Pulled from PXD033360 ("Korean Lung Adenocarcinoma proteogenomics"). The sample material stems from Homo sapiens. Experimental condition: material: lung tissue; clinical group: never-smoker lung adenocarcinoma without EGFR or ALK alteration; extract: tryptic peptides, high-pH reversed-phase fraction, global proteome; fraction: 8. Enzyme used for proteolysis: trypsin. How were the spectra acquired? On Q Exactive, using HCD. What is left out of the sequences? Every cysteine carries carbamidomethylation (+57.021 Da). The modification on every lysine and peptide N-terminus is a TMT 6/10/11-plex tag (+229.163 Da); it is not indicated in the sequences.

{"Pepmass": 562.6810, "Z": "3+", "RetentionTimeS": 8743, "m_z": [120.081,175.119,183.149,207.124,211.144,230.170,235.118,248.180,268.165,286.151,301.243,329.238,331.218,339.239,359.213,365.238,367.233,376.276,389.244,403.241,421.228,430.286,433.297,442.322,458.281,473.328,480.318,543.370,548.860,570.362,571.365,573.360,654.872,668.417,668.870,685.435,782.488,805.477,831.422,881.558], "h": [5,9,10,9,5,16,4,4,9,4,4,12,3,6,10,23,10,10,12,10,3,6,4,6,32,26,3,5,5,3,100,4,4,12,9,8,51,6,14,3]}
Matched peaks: [(175.12, "y1"), (183.15, "internal LP-CO"), (207.12, "internal PH-CO"), (211.14, "internal LP"), (230.17, "whole tag"), (235.12, "internal PH"), (268.17, "internal PLG"), (286.15, "y2-NH3"), (331.22, "a1"), (359.21, "b1"), (367.23, "internal VPLG"), (403.24, "b5(2+)"), (430.29, "a2"), (458.28, "b2"), (480.32, "internal PLGVI"), (543.37, "a3"), (571.37, "b3"), (668.42, "b4"), (685.44, "y6"), (782.49, "y7"), (805.48, "b5"), (881.56, "y8")]
Call: EVLPHVPLGVIQR [0.99]
Modifications: only the fixed ones
Formula: C75[13C]4H133N20[15N]O19
Calculated mass: 1685.0191 Da
Precursor error: +1.2 ppm
Cleavages seen: 8 of 12
Protein: Lipid droplet-regulating VLDL assembly factor AUP1 (AUP1, Q9Y679)
Protein's organism: Homo sapiens
Precursor neutral mass: 1685.021 Da